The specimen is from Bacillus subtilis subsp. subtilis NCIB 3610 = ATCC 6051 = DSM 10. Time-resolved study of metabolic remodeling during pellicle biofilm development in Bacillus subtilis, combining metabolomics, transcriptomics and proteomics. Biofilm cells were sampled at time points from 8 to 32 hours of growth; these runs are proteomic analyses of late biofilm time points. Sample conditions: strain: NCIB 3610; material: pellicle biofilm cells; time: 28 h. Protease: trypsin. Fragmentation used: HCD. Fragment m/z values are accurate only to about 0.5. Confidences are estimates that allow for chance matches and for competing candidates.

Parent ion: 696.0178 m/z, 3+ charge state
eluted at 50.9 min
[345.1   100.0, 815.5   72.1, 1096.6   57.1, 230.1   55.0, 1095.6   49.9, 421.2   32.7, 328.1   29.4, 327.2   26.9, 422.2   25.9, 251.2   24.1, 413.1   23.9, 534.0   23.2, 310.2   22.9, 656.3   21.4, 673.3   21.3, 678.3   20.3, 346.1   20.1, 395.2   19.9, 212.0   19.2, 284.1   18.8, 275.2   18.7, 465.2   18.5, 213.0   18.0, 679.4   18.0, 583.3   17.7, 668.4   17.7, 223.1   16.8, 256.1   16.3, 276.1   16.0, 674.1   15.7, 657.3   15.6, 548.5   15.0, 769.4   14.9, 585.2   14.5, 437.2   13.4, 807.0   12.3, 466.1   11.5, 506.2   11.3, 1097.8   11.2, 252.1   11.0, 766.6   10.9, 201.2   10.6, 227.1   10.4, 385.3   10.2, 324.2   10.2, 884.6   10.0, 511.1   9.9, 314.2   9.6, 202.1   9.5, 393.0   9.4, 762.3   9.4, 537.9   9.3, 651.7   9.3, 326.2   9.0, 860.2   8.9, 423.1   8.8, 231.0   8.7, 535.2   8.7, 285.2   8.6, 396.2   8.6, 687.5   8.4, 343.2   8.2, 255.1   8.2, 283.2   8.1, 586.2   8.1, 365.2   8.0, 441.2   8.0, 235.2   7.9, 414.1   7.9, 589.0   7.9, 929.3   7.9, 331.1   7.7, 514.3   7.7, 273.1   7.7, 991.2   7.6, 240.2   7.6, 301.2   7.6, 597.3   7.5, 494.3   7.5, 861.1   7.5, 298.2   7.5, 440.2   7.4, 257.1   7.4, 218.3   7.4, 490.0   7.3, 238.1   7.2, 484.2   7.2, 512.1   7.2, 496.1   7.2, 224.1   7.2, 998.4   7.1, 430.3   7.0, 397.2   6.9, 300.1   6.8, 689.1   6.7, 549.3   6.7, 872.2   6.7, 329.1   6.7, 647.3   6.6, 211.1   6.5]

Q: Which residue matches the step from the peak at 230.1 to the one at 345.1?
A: Subtraction gives 115.0, which matches the residue mass of aspartate (D) (115.0).

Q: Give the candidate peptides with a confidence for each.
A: DNDLPWHLPNDLAYFKK
Confidence in the match: confident

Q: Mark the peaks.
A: 230.1 -> b2 | 275.2 -> y2 | 345.1 -> b3 | 385.3 -> y6++ | 441.2 -> b4-NH3 | 496.1 -> b8++ | 548.5 -> y9++ | 585.2 -> y4 | 656.3 -> y5 | 673.3 -> y11++ | 766.6 -> y12++ | 769.4 -> y6 | 884.6 -> y7 | 1095.6 -> y9

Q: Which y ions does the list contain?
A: y2, y4, y5, y6, y7, y9, y11 and y12.

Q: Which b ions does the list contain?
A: b2, b3 and b8.

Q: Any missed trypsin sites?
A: 1 in total, after K16.